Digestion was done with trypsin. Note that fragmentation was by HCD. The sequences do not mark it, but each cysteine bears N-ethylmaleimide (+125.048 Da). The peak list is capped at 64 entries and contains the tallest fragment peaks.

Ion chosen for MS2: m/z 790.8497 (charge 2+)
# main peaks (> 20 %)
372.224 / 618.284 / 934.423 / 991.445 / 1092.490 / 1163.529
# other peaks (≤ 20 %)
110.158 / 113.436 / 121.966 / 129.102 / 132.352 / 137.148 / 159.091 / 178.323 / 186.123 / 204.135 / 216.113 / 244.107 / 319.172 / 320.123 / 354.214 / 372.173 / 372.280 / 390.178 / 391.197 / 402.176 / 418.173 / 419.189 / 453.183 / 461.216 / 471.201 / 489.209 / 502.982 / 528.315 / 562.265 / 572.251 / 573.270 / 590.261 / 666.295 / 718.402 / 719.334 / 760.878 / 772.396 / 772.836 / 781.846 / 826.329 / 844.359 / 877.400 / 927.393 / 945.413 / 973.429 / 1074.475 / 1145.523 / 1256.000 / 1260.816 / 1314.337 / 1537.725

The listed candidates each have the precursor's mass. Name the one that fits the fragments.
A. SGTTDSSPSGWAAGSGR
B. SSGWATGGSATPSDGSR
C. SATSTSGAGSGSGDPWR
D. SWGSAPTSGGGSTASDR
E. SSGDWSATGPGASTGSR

The answer is B. b and y ions matched in the spectrum: 1 for A, 11 for B, 1 for C, 5 for D and 1 for E.

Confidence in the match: high, 99%
Peak identities:
319.172 y3
618.284 y6
719.334 y7
877.400 y9
934.423 y10
991.445 y11
1092.490 y12
1163.529 y13
418.173 b4
489.209 b5
590.261 b6
973.429 y11-H2O
1074.475 y12-H2O
1145.523 y13-H2O
471.201 b5-H2O
572.251 b6-H2O
844.359 b10-H2O
945.413 b11-H2O
390.178 a4
461.216 a5
562.265 a6
781.846 precursor-H2O²⁺
216.113 int GW-CO
244.107 int GW
402.176 int SGWA
159.091 Imm-W